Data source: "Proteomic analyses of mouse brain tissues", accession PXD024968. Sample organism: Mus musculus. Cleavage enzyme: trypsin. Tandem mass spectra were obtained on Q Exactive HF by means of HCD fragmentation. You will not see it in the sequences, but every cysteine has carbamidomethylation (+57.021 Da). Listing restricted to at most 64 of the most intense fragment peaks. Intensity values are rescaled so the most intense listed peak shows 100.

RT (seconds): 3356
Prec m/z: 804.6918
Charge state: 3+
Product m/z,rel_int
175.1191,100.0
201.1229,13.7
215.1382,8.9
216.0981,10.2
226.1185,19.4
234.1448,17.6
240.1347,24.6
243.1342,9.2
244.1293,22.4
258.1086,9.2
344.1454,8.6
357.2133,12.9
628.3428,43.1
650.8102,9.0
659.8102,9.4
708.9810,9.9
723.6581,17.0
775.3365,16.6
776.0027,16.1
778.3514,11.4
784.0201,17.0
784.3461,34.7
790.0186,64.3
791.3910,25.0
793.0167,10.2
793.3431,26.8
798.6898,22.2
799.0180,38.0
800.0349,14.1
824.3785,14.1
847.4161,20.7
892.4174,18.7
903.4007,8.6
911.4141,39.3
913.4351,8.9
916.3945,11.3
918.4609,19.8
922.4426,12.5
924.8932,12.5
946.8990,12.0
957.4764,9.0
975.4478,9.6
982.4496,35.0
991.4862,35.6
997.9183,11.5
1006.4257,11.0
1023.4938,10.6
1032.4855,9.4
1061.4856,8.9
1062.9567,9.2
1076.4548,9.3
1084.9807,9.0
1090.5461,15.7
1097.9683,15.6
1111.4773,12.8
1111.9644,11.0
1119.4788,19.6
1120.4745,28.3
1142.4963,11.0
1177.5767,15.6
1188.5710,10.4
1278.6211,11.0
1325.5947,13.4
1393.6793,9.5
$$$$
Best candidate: none found